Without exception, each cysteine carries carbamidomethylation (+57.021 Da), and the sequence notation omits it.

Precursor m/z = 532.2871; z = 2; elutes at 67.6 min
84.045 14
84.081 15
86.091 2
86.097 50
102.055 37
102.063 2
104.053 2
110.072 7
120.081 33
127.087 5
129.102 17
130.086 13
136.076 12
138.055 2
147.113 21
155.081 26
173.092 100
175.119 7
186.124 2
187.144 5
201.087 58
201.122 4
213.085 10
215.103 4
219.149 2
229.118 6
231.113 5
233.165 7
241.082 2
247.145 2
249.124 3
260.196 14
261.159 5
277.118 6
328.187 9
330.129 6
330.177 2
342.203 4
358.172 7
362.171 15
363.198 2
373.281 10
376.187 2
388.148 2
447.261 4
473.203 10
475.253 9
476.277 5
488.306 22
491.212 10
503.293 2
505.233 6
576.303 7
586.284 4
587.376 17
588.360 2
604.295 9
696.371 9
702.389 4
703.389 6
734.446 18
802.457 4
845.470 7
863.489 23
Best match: AEEFVDLIK
Posterior probability: 99%
Modifications: none
Molecular formula: C49H78N10O16
Precursor mass error: -0.1 ppm
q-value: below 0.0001
Precursor neutral mass: 1062.560 Da
Stretches of unproven order: A1-E2
Interpreted peaks:
84.045,immonium E-H2O
84.081,immonium K-NH3
86.097,immonium L/I
102.055,immonium E
120.081,immonium F
129.102,y1-H2O
130.086,y1-NH3
147.113,y1
173.092,a2
201.087,b2
201.122,internal-DL-CO
215.103,internal-VD
219.149,internal-FV-CO
229.118,internal-DL
247.145,internal-FV
249.124,internal-EF-CO
260.196,y2
277.118,internal-EF
328.187,internal-VDL
330.129,b3
342.203,internal-DLI
362.171,internal-FVD
373.281,y3
376.187,internal-EFV
475.253,internal-FVDL
488.306,y4
491.212,internal-EFVD
505.233,internal-EEFV
587.376,y5
734.446,y6
845.470,y7-H2O
863.489,y7

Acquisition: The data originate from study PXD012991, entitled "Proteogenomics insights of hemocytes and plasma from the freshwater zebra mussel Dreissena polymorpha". Species of origin: Dreissena polymorpha. Proteins run briefly into SDS-PAGE, excised as a single band, trypsin digested; peptides analysed by LC-MS/MS on a Q Exactive HF. Proteins were cut into peptides with trypsin.